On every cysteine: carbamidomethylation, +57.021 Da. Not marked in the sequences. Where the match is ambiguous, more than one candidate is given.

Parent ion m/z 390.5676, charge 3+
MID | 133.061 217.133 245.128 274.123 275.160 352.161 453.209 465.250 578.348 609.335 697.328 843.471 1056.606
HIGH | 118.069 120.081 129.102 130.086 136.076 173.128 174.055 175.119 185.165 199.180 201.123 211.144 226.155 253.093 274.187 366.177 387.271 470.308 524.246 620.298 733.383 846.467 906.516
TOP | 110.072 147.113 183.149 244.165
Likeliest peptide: IPILLSDRDK (confidence 0.99)
Modified residues: none; Calculated mass: 1168.6816 Da; Precursor mass error: -0.5 ppm; Explained intensity: 31%; Neutral mass: 1168.681 Da
Matched peaks: 129.10 [y1-H2O+], 130.09 [y1-NH3+], 147.11 [y1+], 183.15 [a2+], 211.14 [b2+], 620.30 [y5+], 733.38 [y6+], 846.47 [y7+], 1056.61 [y9+]

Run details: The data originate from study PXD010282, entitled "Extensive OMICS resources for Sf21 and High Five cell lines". The study covers Spodoptera frugiperda and Trichoplusia ni. The sample: strain: Sf21; material: cells; extract: tryptic peptides, high pH reversed-phase prefractionated; method: MaxQuant Andromeda peak list, HCD FTMS. enzyme=trypsin. These are deconvoluted peaks, so an ion of higher charge, the precursor included, can appear at its 1+ m/z.